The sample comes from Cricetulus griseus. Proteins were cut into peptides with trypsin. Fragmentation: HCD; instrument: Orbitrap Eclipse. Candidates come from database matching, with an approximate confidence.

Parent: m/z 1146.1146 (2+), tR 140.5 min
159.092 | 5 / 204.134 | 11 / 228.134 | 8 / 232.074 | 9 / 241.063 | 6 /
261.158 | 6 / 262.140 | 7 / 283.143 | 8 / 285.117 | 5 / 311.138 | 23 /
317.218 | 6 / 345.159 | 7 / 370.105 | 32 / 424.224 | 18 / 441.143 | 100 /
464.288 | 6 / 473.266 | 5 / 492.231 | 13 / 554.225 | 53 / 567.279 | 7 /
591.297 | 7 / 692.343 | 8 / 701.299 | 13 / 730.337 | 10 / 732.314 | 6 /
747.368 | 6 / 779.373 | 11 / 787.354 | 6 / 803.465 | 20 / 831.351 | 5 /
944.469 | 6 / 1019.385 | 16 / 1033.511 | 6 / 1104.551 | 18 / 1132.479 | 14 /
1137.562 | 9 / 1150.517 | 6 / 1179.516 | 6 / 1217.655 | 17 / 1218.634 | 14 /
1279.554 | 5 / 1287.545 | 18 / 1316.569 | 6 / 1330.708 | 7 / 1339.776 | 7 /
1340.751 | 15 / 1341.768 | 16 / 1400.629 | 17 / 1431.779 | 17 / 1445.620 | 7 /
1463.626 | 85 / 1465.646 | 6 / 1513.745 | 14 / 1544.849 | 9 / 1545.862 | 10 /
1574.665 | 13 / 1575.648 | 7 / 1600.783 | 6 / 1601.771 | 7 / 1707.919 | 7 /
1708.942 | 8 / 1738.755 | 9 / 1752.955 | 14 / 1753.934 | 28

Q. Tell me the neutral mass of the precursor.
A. Evaluating 2 × (m/z − 1.00728) gives 2290.215 Da.

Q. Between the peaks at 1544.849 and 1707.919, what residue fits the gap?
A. Peak-to-peak difference 163.070; matches tyrosine (Y), residue mass 163.063.

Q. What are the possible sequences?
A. QVLDQYLTLLADDPLEFIGK - 0.90

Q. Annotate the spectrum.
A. y2 at 204.134, b2 at 228.134, y3 at 317.218, y4 at 464.288, b5-NH3 at 567.279, b6-NH3 at 730.337, b6 at 747.368, y7 at 803.465, b8-NH3 at 944.469, y9 at 1033.511, y10 at 1104.551, y11 at 1217.655, y12 at 1330.708, y13 at 1431.779, y14 at 1544.849, y14 isotope at 1545.862, y15 at 1707.919

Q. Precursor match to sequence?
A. We calculate m/z 1146.1121, so the error is +2.2 ppm.